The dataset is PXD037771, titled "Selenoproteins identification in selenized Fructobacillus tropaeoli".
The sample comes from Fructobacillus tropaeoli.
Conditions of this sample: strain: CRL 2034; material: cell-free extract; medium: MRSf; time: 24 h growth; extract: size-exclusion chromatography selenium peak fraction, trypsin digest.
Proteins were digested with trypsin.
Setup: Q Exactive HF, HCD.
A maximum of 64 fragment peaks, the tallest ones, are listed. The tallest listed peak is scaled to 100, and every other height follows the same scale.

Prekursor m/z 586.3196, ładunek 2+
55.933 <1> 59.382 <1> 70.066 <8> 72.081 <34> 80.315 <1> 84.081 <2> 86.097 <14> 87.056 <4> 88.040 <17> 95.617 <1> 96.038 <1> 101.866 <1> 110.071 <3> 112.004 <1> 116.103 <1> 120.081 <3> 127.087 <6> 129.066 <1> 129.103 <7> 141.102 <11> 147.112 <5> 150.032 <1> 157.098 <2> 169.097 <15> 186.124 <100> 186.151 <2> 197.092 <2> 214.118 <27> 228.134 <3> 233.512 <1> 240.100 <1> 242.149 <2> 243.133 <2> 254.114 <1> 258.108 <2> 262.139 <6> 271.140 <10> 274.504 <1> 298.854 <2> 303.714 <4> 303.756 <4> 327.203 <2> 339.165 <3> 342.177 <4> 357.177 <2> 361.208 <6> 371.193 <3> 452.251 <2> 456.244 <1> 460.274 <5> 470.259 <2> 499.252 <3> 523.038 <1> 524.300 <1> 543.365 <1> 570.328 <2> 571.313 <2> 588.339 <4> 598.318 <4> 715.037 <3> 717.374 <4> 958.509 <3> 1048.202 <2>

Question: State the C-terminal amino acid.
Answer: Lysine [K].

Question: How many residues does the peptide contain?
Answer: 11 amino acid residues.

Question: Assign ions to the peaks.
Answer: 147.112: y1 +K | 262.139: y2 +D | 361.208: y3 +V | 460.274: y4 +V | 588.339: y5 +Q | 717.374: y6 +E | 958.509: y9 +GAI | 214.118: b2 +NV | 271.140: b3 +G | 342.177: b4 +A | 129.103: y1-H2O | 570.328: y5-H2O | 571.313: y5-NH3 | 197.092: b2-NH3 | 254.114: b3-NH3 | 87.056: a1 | 186.124: a2 | 129.066: internal-GA | 157.098: internal-VG | 228.134: internal-QV | 240.100: internal-EQ-H2O | 242.149: internal-GAI | 243.133: internal-IE | 258.108: internal-EQ | 327.203: internal-QVV | 339.165: internal-EQV-H2O | 357.177: internal-EQV | 371.193: internal-IEQ | 456.244: internal-EQVV | 470.259: internal-IEQV | 72.081: immonium V | 84.081: immonium K-NH3 | 86.097: immonium L/I | 88.040: immonium D

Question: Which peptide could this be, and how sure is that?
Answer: NVGAIEQVVDK (very high, 99%)

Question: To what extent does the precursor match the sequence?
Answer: With a calculated m/z of 586.3195, the error comes to +0.2 ppm.

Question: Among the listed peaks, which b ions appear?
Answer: b2, b3 and b4.